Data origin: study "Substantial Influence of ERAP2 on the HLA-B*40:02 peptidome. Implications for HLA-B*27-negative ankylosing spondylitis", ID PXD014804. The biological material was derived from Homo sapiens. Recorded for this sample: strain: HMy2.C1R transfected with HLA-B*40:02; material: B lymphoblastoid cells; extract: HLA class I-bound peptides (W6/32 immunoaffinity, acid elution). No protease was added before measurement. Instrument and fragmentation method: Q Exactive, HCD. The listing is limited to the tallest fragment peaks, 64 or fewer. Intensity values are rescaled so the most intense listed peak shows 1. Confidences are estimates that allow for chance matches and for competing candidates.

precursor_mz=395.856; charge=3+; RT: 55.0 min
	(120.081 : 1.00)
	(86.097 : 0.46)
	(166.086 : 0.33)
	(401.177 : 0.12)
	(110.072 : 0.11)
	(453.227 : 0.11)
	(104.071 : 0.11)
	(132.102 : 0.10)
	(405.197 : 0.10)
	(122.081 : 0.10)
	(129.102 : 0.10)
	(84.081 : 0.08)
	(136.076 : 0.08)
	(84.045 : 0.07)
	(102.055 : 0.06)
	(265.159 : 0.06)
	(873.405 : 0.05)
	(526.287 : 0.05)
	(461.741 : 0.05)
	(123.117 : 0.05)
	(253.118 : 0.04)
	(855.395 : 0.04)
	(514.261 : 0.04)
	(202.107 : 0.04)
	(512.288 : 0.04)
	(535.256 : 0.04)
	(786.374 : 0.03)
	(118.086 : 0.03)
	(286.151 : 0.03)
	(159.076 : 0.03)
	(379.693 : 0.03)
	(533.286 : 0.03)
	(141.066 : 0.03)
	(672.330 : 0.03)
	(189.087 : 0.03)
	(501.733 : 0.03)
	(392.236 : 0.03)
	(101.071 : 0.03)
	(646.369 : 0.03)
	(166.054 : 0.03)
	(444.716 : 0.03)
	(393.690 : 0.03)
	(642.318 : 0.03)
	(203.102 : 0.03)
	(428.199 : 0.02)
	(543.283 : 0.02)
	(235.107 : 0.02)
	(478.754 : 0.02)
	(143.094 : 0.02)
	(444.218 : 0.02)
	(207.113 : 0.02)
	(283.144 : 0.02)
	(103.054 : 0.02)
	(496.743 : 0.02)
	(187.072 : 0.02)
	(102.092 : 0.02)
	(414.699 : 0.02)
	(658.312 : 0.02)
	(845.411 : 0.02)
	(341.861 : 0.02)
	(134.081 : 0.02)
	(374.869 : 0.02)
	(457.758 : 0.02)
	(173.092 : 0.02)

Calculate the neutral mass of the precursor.
1184.546 Da, obtained as 3 × (m/z − 1.00728).

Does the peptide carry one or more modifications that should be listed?
None to report.

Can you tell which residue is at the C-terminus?
Phenylalanine (F)

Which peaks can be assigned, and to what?
- 166.09: y1 +F
- 253.12: y2 +S
- 286.15: b2 +RE
- 543.28: b4 +KE
- 658.31: b5 +D
- 786.37: b7 +GA
- 393.69: b7++
- 235.11: y2-H2O
- 501.73: b9-H2O++
- 84.05: Imm-E-H2O
- 84.08: Imm-K-NH3
- 102.06: Imm-E
- 120.08: Imm-F

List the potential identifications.
REKEDGAFSF (confident, 99%)

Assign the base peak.
Peak m/z 120.081 -> Imm-F: the immonium ion of phenylalanine.

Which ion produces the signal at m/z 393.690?
m/z 393.690 corresponds to b7++, i.e. the first 7 residues (REKEDGA), charge 2+.